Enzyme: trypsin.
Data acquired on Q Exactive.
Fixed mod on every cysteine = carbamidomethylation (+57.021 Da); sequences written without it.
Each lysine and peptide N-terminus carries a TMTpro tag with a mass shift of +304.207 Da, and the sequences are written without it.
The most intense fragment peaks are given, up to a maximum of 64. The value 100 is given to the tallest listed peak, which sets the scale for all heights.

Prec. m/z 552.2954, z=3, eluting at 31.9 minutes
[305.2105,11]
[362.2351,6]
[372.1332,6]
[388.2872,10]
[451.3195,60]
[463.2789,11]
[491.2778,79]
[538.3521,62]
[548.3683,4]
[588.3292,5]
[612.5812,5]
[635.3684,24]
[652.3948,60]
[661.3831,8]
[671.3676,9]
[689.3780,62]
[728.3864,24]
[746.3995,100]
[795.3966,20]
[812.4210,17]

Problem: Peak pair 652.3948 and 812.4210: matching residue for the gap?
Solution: Subtraction gives 160.0262, which matches the residue mass of cysteine (C) with carbamidomethylation (160.0306).

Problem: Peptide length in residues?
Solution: Residue count: 10.

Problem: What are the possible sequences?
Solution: GEPTGPCNSK (secure)

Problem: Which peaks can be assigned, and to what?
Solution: b1 362.24; int. PCN 372.13; y1 451.32; a2 463.28; b2 491.28; y2 538.35; b3 588.33; y3-NH3 635.37; y3 652.39; a4 661.38; b4-H2O 671.37; b4 689.38; b5-H2O 728.39; b5 746.40; y4-NH3 795.40; y4 812.42

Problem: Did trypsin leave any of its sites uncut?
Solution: Count: 0.

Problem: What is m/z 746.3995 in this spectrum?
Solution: It is b5 at m/z 746.3995: the first 5 residues (GEPTG), charge 1+.

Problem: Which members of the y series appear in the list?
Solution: y1, y2, y3 and y4.

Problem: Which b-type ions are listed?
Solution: b1, b2, b3, b4 and b5.